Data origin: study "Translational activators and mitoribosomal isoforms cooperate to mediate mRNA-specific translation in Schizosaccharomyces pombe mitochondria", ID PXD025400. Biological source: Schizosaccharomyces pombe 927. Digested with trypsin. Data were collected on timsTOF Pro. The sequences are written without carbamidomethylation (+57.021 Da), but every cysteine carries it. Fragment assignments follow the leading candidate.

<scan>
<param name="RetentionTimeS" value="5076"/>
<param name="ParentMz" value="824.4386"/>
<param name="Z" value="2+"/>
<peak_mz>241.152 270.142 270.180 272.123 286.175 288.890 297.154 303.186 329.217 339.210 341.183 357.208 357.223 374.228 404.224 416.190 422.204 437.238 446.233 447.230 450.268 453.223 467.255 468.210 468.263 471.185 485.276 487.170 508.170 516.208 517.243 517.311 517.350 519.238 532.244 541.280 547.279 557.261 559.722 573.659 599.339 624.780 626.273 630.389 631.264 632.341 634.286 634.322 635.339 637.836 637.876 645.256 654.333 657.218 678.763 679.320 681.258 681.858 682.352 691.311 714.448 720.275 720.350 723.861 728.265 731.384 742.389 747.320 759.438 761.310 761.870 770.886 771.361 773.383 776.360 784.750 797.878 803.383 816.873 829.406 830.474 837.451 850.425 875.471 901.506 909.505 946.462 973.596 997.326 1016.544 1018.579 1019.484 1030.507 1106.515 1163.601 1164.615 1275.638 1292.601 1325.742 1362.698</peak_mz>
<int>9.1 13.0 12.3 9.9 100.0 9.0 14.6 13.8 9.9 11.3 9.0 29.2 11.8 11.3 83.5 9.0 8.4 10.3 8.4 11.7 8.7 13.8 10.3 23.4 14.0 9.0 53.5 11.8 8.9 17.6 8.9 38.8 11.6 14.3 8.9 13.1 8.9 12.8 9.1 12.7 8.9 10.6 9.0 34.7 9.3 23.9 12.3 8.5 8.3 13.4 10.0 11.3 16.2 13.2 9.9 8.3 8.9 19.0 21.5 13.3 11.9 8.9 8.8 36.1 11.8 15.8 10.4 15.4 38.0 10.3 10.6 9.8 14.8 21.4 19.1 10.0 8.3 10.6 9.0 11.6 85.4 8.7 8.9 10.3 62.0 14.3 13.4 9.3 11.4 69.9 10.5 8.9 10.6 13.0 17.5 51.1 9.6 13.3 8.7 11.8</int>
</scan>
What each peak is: 404.224 is y3 +TQR, 517.311 is y4 +I, 630.389 is y5 +L, 759.438 is y6 +E, 830.474 is y7 +A, 901.506 is y8 +A, 1016.544 is y9 +D, 1163.601 is y10 +F, 1362.698 is y12 +AQ, 681.858 is y12++, 731.384 is y13++ +V, 286.175 is b3 +SVV, 357.208 is b4 +A, 485.276 is b5 +Q, 632.341 is b6 +F, 467.255 is b5-H2O, 329.217 is a4, 270.180 is internal-VVA, 272.123 is internal-AAE
Best match: SVVAQFDAAELITQR [near certain]
Chemical formula: C72H118N20O24 | Intensity explained: 42% | Measured neutral mass: 1646.863 Da